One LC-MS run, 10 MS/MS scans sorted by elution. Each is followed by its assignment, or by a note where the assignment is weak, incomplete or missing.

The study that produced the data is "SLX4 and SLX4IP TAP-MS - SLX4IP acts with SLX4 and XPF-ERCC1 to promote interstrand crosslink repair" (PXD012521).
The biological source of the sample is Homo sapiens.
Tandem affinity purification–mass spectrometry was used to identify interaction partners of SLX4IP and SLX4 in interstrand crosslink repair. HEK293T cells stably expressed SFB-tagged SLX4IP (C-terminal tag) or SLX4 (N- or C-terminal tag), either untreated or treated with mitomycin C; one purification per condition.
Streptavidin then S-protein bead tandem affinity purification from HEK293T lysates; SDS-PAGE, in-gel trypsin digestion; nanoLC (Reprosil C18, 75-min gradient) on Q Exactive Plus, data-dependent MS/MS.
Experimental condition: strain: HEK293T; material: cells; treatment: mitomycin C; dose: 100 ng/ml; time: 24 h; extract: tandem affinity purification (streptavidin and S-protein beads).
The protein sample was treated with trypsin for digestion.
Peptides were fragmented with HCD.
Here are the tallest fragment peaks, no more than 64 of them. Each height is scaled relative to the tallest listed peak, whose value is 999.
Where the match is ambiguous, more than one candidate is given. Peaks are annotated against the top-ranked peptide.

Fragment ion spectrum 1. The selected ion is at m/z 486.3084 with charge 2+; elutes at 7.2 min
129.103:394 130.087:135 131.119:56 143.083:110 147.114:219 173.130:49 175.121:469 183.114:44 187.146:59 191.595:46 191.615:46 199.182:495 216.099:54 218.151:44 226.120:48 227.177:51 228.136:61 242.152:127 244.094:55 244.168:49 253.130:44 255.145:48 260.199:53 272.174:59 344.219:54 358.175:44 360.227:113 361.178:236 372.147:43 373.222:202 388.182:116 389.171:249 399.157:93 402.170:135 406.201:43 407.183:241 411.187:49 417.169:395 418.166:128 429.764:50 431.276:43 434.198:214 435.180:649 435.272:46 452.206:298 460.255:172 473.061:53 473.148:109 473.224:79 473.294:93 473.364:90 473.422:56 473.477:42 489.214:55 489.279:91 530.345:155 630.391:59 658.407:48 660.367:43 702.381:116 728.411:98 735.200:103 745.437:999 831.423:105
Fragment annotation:
175.121	y1
431.276	y3
530.345	y4
658.407	y5
745.437	y6
373.222	y6++
429.764	y7++
227.177	b2
728.411	y6-NH3
199.182	a2
Proposed sequence: LISQVQKR
Probability: 0.95
Monoisotopic mass: 970.5924 Da
Cleavages seen: 6 of 7
Protein: Condensin-2 complex subunit D3 (NCAPD3, P42695)

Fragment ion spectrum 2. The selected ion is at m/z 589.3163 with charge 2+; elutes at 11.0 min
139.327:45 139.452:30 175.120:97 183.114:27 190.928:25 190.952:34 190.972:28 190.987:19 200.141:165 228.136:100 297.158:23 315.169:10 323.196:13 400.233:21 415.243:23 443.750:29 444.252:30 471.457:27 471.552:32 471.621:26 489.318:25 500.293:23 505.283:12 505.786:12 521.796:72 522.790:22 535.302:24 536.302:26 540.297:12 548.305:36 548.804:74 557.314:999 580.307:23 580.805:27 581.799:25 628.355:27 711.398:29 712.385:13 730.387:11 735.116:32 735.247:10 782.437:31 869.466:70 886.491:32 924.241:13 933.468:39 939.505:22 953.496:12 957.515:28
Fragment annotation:
175.120	y1
323.196	y5++
228.136	b2
315.169	b3
415.243	y3-NH3
628.355	y5-NH3
886.491	y8-CH4SO
933.468	y8-NH3
297.158	b3-H2O
939.505	b9-CH4SO
200.141	a2
580.307	prec-H2O++
580.805	prec-NH3++
Proposed sequence: NLSAM(ox)NVTRR
Probability: 0.90
Monoisotopic mass: 1176.6033 Da
Cleavages seen: 4 of 9
Protein: Structure-specific endonuclease subunit SLX4 (SLX4, Q8IY92)

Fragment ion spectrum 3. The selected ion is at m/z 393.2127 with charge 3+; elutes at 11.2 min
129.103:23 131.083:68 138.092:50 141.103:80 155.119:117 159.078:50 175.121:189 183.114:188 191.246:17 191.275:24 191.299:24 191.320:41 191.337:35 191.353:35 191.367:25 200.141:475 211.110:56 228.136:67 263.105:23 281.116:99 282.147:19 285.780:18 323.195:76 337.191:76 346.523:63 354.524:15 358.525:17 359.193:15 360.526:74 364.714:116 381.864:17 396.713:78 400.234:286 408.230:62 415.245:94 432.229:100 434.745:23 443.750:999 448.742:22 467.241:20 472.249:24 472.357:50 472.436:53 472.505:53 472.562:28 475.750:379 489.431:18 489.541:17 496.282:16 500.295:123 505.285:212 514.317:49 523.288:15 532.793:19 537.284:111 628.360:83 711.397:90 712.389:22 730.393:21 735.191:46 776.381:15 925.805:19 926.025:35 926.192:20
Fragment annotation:
175.121	y1
323.195	y5++
396.713	y6++
432.229	y7++
475.750	y8++
228.136	b2
415.245	y3-NH3
514.317	y4-NH3
628.360	y5-NH3
364.714	y6-CH4SO++
400.234	y7-CH4SO++
443.750	y8-CH4SO++
467.241	y8-NH3++
523.288	y9-H2O++
211.110	b2-NH3
200.141	a2
Proposed sequence: NLSAM(ox)NVTRR
Probability: 0.99
Monoisotopic mass: 1176.6033 Da
Cleavages seen: 5 of 9
Protein: Structure-specific endonuclease subunit SLX4 (SLX4, Q8IY92)

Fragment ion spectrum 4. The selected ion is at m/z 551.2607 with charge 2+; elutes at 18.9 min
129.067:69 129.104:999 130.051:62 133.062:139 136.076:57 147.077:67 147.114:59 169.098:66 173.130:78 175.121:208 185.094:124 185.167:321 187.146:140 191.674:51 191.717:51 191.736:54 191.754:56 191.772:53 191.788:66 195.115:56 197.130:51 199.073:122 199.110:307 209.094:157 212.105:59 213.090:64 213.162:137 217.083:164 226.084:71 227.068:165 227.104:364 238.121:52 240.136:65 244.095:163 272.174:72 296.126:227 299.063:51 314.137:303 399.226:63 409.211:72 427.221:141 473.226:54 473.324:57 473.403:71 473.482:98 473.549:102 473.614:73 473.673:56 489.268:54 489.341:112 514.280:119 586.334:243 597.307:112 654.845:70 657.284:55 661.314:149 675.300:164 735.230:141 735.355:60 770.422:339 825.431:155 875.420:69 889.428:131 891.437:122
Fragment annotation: -
Proposed sequence: unknown

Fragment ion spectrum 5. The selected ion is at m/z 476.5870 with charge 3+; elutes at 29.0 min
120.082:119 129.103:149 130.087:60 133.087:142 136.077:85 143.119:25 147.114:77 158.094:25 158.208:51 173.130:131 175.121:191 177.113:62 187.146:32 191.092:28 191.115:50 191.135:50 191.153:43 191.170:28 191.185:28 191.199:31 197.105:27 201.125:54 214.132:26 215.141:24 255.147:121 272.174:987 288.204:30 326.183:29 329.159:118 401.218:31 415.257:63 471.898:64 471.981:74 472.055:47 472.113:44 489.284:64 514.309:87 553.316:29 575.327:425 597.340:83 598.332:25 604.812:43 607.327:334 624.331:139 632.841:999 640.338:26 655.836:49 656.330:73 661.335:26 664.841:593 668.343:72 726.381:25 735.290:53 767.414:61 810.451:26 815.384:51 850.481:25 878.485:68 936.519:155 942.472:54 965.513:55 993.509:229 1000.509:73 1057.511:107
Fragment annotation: -
Proposed sequence: unknown

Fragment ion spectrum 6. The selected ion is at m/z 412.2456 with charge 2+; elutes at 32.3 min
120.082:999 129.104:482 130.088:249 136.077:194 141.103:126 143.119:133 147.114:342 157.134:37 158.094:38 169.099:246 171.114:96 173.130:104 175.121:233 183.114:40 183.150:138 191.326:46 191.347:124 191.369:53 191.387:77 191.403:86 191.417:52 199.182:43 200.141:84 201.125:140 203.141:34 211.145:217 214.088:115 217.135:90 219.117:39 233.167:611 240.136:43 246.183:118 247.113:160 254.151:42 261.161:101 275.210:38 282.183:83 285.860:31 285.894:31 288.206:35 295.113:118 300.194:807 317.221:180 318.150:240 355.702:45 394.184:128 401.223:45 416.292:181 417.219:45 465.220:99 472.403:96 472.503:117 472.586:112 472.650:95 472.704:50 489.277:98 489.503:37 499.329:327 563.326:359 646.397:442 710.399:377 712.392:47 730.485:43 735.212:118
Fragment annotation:
147.114	y1
246.183	y2
317.221	y3
416.292	y4
563.326	y5
710.399	y6
355.702	y6++
261.161	b2
129.104	y1-H2O
130.088	y1-NH3
300.194	y3-NH3
499.329	y5-CH4SO
646.397	y6-CH4SO
233.167	a2
143.119	int. VA-CO
171.114	int. VA
219.117	int. M(ox)V-CO
247.113	int. M(ox)V
295.113	int. FM(ox)
318.150	int. M(ox)VA
394.184	int. FM(ox)V
417.219	int. M(ox)VAV
465.220	int. FM(ox)VA
120.082	F immonium
Proposed sequence: LFM(ox)VAVK
Probability: 0.99
Monoisotopic mass: 822.4673 Da
Cleavages seen: 6 of 6
Protein: Regulator of telomere elongation helicase 1 (RTEL1, Q9NZ71)

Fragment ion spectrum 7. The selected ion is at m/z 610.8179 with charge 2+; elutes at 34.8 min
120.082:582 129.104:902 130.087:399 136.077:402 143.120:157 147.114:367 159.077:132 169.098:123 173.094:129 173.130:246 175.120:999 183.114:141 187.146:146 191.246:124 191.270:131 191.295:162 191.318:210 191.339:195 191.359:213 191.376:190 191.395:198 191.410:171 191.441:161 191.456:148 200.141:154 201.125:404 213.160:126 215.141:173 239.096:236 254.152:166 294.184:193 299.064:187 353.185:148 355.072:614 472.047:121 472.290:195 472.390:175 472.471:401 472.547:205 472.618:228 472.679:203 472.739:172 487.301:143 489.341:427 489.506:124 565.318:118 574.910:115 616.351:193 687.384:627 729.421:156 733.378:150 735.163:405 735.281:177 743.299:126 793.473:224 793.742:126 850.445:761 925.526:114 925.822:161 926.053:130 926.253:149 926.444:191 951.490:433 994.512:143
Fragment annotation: -
Proposed sequence: no peptide assigned

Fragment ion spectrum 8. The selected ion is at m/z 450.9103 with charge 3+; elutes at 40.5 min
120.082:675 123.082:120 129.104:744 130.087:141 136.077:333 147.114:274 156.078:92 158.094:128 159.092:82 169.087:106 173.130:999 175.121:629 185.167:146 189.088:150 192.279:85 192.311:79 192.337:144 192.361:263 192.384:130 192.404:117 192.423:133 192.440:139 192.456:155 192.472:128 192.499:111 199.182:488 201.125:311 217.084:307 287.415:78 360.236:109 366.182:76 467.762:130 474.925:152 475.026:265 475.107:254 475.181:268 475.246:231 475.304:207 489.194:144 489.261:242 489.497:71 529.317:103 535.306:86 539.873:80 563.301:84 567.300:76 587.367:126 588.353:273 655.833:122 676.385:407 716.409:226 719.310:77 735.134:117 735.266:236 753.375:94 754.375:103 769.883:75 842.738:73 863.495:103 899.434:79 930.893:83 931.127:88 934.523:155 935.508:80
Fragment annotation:
175.121	y1
360.236	y3
587.367	y5
716.409	y6
934.523	y8
467.762	y8++
201.125	b2
158.094	y1-NH3
173.130	a2
120.082	F immonium
Proposed sequence: SLSEAFENLGKR
Probability: 0.99
Monoisotopic mass: 1349.6939 Da
Cleavages seen: 6 of 11
Protein: Holliday junction recognition protein (HJURP, Q8NCD3)

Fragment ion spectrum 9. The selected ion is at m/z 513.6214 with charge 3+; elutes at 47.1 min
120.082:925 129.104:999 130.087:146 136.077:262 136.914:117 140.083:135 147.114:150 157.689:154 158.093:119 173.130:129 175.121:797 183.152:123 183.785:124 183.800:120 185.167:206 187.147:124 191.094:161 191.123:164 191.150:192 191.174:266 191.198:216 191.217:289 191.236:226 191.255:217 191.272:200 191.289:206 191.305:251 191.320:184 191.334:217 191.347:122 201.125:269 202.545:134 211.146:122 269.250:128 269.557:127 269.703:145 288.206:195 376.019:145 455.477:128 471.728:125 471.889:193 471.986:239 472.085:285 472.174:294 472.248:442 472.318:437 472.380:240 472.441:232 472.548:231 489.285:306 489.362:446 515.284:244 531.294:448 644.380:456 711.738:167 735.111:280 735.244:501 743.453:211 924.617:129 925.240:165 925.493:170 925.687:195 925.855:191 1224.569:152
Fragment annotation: -
Proposed sequence: no confident match

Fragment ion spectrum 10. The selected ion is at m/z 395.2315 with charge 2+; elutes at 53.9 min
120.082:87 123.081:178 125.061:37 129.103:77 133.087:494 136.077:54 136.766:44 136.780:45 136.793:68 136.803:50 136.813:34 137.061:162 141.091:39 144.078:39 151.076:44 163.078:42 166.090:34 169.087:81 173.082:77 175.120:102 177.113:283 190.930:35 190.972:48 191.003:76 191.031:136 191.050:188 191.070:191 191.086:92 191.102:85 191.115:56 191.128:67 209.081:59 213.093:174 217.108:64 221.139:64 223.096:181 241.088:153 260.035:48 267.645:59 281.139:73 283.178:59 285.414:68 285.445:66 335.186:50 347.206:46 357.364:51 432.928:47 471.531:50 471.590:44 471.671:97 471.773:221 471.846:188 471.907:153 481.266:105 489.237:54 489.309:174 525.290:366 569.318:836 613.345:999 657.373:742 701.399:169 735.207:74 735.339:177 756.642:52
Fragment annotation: -
Proposed sequence: not identified